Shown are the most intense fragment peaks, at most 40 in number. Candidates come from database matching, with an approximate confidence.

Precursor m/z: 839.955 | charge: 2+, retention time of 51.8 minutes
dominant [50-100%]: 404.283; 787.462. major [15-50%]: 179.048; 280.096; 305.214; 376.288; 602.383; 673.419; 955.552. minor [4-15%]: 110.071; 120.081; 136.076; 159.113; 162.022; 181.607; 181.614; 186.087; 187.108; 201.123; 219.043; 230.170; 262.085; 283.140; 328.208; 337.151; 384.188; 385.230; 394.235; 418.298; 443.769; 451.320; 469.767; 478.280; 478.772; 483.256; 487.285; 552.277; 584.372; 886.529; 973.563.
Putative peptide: (tmtpro)-VPTANVSVVDLTC(cam)
Assignment confidence: very high, 99%
Calculated monoisotopic mass: 1677.8932 Da; Bond coverage: 8 of 12; From protein: Glyceraldehyde-3-phosphate dehydrogenase (GAPDH, P04406); Protein's organism: Homo sapiens; Observed mass: 1677.895 Da; Order not fixed by the main ion series: P2-T3, V8-L11
Fragment annotation:
404.28 b1
787.46 b5
673.42 b4
179.05 y1
280.10 y2
602.38 b3
376.29 a1
955.55 b7-H2O
305.21 cleaved tag
973.56 b7
584.37 b3-H2O
886.53 b6
187.11 internal VS
384.19 internal PTAN
159.11 internal VS-CO
262.09 y2-H2O
186.09 internal AN
483.26 internal PTANV

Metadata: The sample is from Homo sapiens. Sample details: material: Merkel cell carcinoma cells. Proteins were digested with trypsin. Mass spectrometer: Orbitrap Eclipse. Fragmentation method: HCD.